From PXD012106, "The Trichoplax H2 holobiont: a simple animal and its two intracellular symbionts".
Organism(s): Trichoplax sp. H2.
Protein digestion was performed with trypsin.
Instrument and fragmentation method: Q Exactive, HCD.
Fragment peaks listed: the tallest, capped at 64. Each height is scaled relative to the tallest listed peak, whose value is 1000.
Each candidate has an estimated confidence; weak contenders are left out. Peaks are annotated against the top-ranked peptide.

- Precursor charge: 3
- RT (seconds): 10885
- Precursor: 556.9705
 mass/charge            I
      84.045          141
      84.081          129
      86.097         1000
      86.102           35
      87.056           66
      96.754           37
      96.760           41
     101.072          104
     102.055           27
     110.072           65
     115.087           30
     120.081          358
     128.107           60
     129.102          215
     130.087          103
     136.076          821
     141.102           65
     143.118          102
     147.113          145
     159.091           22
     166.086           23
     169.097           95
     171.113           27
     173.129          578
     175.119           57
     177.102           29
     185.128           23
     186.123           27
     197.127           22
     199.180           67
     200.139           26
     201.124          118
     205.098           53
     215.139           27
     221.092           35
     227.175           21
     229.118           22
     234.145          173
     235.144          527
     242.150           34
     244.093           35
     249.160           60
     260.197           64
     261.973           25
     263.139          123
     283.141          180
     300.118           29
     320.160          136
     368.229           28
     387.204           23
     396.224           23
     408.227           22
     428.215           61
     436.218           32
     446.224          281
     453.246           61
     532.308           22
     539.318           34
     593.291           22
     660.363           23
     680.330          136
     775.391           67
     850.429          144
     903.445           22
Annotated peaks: y1+ +K = 147.113, y2+ +L = 260.197, y5+ +NSA = 532.308, y6+ +Q = 660.363, y7+ +D = 775.391, y8+ +Q = 903.445, b2+ +SI = 201.124, y1-H2O+ = 129.102, y1-NH3+ = 130.087, a2+ = 173.129, internal-PAN = 283.141, internal-IPAN = 396.224, internal-PANLG = 453.246, immonium Q-NH3 = 84.045, immonium K-NH3 = 84.081, immonium L/I = 86.097, immonium N = 87.056, immonium Q = 101.072
Candidates:
- SIPANLGLQDQNSALK	fairly confident
Monoisotopic mass: 1667.8842 Da
Precursor mass error: +3.2 ppm
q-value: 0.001
Protein: Carboxylic ester hydrolase (TRIADDRAFT_1914, B3SCD3)
Position in protein: 169-184
Likely interfering peptide: VYGISFPDSK, charge 2, m/z 556.79; its peaks: y2+ = 234.145, b2+ = 263.139, b3+ = 320.160, y4+ = 446.224, y5+ = 593.291, y8+ = 850.429